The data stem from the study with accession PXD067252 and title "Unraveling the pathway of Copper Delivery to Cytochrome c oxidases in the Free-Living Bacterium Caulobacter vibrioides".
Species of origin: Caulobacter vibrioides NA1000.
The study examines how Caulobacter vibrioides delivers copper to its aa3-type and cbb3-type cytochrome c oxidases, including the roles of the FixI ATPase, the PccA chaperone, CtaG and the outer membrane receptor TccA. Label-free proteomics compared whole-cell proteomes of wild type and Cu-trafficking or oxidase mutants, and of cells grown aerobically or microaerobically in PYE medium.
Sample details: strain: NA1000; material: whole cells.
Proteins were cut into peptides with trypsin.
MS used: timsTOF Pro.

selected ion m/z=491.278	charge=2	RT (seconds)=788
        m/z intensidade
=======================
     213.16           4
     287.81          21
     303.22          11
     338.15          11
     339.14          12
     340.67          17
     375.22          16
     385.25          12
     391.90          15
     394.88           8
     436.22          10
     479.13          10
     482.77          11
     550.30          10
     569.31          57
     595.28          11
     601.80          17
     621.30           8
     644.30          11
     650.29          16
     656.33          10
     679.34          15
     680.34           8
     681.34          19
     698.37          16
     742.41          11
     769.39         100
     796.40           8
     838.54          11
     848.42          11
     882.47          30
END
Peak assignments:
  303.22 y2
  569.31 y4
  769.39 y6
  882.47 y7
  213.16 b2
  550.30 b5
  679.34 b6
  680.34 y5-18
  681.34 y5-17
  340.67 y5-18^2
  482.77 precursor-17^2
  338.15 int. AEH
Best match: VLAEHEKR
P(correct): 95%
Other contenders: nothing close
PTMs: none; Bond coverage: 5 of 7; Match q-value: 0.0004; Protein: site-specific DNA-methyltransferase (adenine-specific) (CCNA_00656, A0A0H3C6A9); Residues: 50-57; Taxon: Caulobacter vibrioides; Measured neutral mass: 980.541 Da; Stretches of unproven order: A3-E4, K7-R8